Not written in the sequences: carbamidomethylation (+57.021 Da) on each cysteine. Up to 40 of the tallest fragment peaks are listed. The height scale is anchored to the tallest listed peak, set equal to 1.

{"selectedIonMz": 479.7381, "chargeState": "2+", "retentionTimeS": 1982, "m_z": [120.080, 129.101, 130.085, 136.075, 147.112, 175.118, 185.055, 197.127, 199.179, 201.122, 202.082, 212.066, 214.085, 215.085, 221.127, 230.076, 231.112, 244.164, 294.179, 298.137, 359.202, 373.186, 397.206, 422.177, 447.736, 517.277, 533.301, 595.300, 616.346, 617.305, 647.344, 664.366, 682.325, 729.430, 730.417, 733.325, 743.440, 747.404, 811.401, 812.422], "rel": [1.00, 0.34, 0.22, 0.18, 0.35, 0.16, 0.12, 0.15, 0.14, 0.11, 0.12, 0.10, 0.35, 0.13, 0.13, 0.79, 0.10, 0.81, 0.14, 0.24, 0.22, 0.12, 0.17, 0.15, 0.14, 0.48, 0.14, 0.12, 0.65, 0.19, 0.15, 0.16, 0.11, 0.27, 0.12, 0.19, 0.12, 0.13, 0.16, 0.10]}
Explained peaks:
- y1, 147.112
- y2, 294.179
- y5, 664.366
- y6, 811.401
- y1-18, 129.101
- y1-17, 130.085
- y5-17, 647.344
- y6-64, 747.404
- y6-18(2+), 397.206
- b2-64, 231.112
- precursor-64(2+), 447.736
- imm F, 120.080
Candidates, best first:
1. FM(ox)QELFK (99%)
Chemical formula: C45H67N9O12S; Monoisotopic mass: 957.4630 Da; Mass error: -1.4 ppm; Matched intensity: 32%; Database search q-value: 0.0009; Taxon: Caenorhabditis elegans; Stretches of unproven order: Q3-L5

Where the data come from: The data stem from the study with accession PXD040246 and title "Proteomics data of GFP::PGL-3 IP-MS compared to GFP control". Sample origin: Caenorhabditis elegans. Recorded for this sample: material: embryos; treatment: heat stress (26 °C); extract: GFP-Trap immunoprecipitation. For digestion, trypsin was used. Spectra were recorded on Orbitrap Exploris 480 using HCD fragmentation.